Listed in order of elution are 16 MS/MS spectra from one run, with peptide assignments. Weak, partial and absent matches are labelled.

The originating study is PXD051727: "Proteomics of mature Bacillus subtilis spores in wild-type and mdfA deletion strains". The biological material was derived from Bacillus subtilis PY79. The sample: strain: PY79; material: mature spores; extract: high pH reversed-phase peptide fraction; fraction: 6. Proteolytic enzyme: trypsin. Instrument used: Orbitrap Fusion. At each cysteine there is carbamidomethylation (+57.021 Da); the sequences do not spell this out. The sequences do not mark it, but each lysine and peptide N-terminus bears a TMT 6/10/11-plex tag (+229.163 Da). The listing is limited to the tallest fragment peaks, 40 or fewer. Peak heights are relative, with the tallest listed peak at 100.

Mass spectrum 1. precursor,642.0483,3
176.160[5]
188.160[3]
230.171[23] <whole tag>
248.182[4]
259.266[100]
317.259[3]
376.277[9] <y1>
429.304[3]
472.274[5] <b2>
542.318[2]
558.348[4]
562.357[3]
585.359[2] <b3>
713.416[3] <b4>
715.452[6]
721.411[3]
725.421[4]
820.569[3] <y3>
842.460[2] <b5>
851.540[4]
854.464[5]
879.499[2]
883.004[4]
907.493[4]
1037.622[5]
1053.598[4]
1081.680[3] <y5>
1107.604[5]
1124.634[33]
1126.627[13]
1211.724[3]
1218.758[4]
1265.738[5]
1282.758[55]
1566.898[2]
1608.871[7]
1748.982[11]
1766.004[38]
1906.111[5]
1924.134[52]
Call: QNLQENFSKK as its M+1 isotope
Probability correct: 90%
Molecular formula: C77[13C]12H146N19[15N]3O24
Bonds covered: 6 of 9
Protein: Glycine--tRNA ligase beta subunit (glyS, P54381)
Protein positions: 611-620
Taxon: Bacillus subtilis

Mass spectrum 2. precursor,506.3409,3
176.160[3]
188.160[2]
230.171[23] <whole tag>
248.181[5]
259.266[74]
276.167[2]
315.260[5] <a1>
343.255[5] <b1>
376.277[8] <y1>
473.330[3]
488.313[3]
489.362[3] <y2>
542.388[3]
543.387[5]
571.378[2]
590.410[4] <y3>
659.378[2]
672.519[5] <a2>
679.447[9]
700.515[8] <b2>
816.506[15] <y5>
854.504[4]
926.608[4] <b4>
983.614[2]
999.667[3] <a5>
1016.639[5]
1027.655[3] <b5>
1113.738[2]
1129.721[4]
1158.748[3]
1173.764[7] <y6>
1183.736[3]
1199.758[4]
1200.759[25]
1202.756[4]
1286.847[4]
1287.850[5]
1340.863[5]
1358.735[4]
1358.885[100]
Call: IKPETLK as its M+1 isotope
Probability correct: 98%
Molecular formula: C62[13C]12H129N12[15N]3O17
Bonds covered: 5 of 6
Protein: Disulfide bond formation protein D (bdbD, O32218)
Protein positions: 159-165
Taxon: Bacillus subtilis

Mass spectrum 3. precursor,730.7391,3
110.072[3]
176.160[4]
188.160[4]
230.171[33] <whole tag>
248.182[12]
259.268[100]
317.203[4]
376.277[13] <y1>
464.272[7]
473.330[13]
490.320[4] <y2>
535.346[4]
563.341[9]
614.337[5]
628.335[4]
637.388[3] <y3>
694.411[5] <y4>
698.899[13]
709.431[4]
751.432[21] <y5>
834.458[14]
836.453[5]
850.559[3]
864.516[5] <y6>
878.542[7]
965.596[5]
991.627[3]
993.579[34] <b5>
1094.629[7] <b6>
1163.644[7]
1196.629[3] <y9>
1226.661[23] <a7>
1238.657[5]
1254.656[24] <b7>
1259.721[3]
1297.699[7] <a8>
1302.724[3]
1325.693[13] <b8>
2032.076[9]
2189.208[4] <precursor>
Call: AKGYDTCAIGGFNK as its M+1 isotope
Probability correct: 99%
Molecular formula: C89[13C]12H160N21[15N]3O27S
Bonds covered: 9 of 13
Protein: Putative NAD(P)H nitroreductase YodC (yodC, P81102)
Protein positions: 146-159
Taxon: Bacillus subtilis

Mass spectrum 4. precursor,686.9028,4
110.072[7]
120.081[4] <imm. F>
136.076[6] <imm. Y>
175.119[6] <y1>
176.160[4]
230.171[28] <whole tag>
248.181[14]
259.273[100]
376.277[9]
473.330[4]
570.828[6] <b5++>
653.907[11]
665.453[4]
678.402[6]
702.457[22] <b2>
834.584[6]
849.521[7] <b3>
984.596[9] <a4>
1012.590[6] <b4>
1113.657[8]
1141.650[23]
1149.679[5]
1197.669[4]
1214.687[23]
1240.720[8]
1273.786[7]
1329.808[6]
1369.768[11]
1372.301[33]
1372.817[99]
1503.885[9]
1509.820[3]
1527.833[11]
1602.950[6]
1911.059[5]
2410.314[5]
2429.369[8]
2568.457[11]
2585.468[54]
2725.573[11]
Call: KDFYQVETGITLNEIKR as its M+3 isotope
Probability correct: 70%
Lower-ranked matches: KDFYQVETGITLN(+0.98)EIKR as its M+2 isotope 10%; none of these 20%
A deamidated peptide is hard to tell from a heavier isotope of the unmodified one.
Protein: 2-isopropylmalate synthase (leuA, P94565)
Protein positions: 251-267
Taxon: Bacillus subtilis

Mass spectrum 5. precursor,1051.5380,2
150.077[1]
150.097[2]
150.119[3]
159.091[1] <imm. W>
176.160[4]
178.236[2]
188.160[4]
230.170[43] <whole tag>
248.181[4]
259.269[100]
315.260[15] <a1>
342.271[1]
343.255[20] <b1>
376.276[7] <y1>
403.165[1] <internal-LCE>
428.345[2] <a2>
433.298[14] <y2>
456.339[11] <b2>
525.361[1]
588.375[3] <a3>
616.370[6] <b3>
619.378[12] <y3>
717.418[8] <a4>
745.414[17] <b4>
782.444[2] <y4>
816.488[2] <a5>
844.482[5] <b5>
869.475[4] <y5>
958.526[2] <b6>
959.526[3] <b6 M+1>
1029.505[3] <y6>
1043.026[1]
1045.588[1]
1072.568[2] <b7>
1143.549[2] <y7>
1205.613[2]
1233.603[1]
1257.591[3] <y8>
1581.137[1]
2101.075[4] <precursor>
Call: ILCEVNNCSYWGK as its M+1 isotope
Probability correct: 99%
Molecular formula: C87[13C]8H147N21[15N]2O26S2
Bonds covered: 12 of 12
Protein: Uncharacterized protein YtzL (ytzL, C0H3Q2)
Protein positions: 5-17
Taxon: Bacillus subtilis

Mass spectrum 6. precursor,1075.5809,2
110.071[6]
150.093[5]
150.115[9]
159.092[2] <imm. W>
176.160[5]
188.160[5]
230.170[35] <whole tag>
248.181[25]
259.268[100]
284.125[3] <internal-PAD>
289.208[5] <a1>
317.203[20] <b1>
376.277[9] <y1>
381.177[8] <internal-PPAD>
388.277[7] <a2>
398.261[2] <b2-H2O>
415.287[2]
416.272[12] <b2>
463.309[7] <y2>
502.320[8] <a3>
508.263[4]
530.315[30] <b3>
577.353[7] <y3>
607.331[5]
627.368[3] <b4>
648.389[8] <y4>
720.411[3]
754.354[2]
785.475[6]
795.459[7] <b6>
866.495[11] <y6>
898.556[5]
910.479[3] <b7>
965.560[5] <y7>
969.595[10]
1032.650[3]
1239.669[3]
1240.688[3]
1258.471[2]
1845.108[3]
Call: SVNPPADSWVAFANSK as its M+2 isotope
Probability correct: 99%
Molecular formula: C92[13C]8H152N22[15N]2O28
Bonds covered: 12 of 15
Protein: UPF0637 protein YktB (yktB, Q45498)
Protein positions: 64-79
Taxon: Bacillus subtilis

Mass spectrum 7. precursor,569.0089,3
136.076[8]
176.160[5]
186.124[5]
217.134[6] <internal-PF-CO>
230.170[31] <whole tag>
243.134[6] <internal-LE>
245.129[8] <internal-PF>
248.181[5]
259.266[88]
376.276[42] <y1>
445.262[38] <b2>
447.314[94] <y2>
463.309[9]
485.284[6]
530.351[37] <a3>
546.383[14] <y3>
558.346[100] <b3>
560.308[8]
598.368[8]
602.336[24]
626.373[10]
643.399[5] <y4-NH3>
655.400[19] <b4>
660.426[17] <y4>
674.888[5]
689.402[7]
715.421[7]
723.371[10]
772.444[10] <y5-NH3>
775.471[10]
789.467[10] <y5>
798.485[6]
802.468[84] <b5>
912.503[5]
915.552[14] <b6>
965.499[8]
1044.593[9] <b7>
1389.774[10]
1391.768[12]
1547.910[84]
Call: TNIPFLENVAK as its M+1 isotope
Probability correct: 99%
Molecular formula: C73[13C]8H132N16[15N]2O21
Bonds covered: 9 of 10
Protein: Pyruvate carboxylase (pyc, Q9KWU4)
Protein positions: 428-438
Taxon: Bacillus subtilis

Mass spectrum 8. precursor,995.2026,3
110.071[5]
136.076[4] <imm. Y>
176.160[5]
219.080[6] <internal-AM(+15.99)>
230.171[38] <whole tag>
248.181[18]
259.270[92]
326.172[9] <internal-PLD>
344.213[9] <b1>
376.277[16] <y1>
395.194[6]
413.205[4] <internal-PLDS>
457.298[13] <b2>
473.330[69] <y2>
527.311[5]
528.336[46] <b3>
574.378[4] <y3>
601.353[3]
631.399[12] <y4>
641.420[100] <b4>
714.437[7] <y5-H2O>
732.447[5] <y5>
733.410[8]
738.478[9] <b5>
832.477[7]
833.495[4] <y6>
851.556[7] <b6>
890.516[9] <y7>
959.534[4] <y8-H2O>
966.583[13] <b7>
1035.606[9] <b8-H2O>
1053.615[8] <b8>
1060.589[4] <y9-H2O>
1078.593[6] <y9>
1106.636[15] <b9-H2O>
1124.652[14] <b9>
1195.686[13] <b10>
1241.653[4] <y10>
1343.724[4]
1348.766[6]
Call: NLALPLDSAAM(+15.99)ANLTYTSGTTGTPK as its M+1 isotope
Probability correct: 95%
Molecular formula: C124[13C]8H218N30[15N]2O43S
Bonds covered: 19 of 24
Protein: Surfactin synthase subunit 1 (srfAA, P27206)
Protein positions: 1640-1664
Taxon: Bacillus subtilis

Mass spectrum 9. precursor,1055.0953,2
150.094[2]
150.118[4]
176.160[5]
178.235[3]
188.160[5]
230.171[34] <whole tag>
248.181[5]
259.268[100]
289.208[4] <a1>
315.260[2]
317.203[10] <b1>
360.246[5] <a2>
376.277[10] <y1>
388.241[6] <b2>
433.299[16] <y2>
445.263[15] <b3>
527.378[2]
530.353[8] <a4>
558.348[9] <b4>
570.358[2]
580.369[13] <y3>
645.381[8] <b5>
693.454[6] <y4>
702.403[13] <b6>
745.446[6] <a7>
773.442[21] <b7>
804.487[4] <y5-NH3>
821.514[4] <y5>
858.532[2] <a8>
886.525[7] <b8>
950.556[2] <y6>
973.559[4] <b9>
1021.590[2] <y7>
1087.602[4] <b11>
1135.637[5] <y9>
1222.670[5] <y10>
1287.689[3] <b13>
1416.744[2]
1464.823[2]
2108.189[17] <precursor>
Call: SAGLSGAISGGAEQLFGK as its M+1 isotope
Probability correct: 99%
Molecular formula: C87[13C]8H156N22[15N]2O29
Bonds covered: 16 of 17
Protein: Probable protein-export membrane protein SecG (secG, O32233)
Protein positions: 27-44
Taxon: Bacillus subtilis

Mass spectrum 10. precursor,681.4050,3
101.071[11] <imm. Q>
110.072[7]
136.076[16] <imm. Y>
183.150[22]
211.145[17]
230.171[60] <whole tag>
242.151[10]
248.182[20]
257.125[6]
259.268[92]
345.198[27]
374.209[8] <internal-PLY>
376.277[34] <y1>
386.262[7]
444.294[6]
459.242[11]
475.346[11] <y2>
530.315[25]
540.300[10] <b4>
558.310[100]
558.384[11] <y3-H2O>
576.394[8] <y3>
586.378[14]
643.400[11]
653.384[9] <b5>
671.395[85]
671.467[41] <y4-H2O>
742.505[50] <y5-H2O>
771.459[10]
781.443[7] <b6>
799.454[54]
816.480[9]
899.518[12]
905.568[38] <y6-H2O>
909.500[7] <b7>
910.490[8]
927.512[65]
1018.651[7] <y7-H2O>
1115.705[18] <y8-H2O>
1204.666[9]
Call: N(-17.03)GGVLQQPLYALTVK
Probability correct: 65%
Lower-ranked matches: none of these 35%

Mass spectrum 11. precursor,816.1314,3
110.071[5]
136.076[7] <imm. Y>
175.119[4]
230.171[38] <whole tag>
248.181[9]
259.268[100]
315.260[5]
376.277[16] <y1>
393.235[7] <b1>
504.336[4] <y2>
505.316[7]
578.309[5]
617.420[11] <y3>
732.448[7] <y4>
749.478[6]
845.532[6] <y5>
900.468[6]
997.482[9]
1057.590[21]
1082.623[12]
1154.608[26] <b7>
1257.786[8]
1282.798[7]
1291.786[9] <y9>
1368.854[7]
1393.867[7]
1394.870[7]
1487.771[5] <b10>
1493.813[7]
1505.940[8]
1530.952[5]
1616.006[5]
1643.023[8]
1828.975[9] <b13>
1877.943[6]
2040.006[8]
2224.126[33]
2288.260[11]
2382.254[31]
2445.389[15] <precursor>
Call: YIFTERN(+0.98)GIYIIDLQK as its M+1 isotope
Probability correct: 90%
Molecular formula: C109[13C]8H183N23[15N]2O31
Bonds covered: 8 of 15
Protein: Small ribosomal subunit protein uS2 (rpsB, P21464)
Protein positions: 30-45
Taxon: Bacillus subtilis

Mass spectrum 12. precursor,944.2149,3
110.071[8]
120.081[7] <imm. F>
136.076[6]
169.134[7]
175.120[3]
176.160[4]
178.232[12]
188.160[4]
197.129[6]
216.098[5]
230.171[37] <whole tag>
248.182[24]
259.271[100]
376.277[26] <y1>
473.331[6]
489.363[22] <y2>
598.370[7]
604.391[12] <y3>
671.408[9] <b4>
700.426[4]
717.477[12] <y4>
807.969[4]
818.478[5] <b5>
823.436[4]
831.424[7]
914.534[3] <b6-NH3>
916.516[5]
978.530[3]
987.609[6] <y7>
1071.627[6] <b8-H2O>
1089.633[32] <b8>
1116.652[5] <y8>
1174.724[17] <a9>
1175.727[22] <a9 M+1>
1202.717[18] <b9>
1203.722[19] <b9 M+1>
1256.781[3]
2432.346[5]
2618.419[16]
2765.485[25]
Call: RGVEFLTGLPVTNVEGNVIDLK as its M+2 isotope
Probability correct: 65%
Lower-ranked matches: RGVEFLTGLPVTN(+0.98)VEGNVIDLK as its M+1 isotope 25%
A deamidated peptide is hard to tell from a heavier isotope of the unmodified one.
Protein: NADH dehydrogenase-like protein YjlD (yjlD, P80861)
Protein positions: 221-242
Taxon: Bacillus subtilis

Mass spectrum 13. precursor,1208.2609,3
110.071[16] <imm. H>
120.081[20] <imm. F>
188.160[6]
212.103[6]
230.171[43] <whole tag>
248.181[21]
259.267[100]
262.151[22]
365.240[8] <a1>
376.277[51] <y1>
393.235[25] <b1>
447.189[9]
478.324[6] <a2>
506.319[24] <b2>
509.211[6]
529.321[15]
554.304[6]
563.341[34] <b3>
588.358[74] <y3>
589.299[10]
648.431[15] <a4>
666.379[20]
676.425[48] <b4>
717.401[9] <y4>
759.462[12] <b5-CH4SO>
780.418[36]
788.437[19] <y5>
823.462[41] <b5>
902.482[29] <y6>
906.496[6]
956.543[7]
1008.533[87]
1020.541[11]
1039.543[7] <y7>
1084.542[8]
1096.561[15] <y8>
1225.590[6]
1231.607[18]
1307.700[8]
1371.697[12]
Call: YIGIM(+15.99)MN(+0.98)FFGVPSFEGIFVEGHNAEPDK as its M+2 isotope
Probability correct: 60%
Lower-ranked matches: YIGIM(+15.99)MNFFGVPSFEGIFVEGHNAEPDK as its M+3 isotope 30%
A deamidated peptide is hard to tell from a heavier isotope of the unmodified one.
Protein: FMN dependent NADH:quinone oxidoreductase (azoRB, A0AAP2PZH6)
Protein positions: 165-192
Taxon: Bacillus subtilis

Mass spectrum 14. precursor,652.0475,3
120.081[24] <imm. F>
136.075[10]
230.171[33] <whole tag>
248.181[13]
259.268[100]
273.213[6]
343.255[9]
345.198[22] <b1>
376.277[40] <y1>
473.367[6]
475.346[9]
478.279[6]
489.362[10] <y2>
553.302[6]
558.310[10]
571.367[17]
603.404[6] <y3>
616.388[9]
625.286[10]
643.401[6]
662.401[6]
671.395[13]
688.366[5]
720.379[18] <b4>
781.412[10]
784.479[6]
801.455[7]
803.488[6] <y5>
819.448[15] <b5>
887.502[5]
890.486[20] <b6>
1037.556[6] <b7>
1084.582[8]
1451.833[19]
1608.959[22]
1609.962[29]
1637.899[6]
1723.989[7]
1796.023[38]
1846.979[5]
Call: DEVFVAFLAENLK as its M+1 isotope
Probability correct: 90%
Molecular formula: C86[13C]8H147N17[15N]2O25
Bonds covered: 9 of 12
Protein: Oligoribonuclease NrnB (nrnB, O31824)
Protein positions: 380-392
Taxon: Bacillus subtilis

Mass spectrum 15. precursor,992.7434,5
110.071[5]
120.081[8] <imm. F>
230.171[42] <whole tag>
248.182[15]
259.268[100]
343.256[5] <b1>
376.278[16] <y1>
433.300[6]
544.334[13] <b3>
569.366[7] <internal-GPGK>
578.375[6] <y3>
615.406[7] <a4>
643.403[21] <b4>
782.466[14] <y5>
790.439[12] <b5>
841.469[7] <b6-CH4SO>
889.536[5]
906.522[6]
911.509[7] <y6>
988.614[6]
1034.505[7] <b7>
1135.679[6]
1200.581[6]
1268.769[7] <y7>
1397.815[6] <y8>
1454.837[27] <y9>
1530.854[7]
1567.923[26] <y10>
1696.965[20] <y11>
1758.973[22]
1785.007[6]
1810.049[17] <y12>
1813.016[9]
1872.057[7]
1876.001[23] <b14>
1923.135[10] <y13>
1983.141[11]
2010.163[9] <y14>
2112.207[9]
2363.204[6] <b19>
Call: INSVM(+15.99)DETTAGPGKPFGEGVNASLTSLLELGEKEGFTTK as its M+2 isotope
Probability correct: 90%
Lower-ranked matches: INSVM(+15.99)DETTAGPGKPFGEGVN(+0.98)ASLTSLLELGEKEGFTTK as its M+1 isotope 5%
A deamidated peptide is hard to tell from a heavier isotope of the unmodified one.
Molecular formula: C207[13C]16H362N48[15N]4O71S
Bonds covered: 19 of 38
Protein: Putative dipeptidase YtjP (ytjP, O34944)
Protein positions: 24-62
Taxon: Bacillus subtilis

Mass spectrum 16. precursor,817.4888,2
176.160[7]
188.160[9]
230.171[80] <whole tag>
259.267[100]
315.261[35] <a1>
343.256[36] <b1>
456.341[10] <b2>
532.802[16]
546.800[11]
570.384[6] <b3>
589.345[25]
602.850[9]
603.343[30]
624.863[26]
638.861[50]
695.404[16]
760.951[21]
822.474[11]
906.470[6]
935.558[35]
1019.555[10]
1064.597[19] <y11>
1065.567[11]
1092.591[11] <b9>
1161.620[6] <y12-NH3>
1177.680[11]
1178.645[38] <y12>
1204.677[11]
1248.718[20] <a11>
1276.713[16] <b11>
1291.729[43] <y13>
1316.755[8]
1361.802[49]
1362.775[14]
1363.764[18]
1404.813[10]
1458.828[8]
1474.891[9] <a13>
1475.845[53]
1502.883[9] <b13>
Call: IINEGSGGLIAIIL + a sodium ion in place of a proton (+21.982 Da) (site open)
Probability correct: 40%
Lower-ranked matches: none of these 60%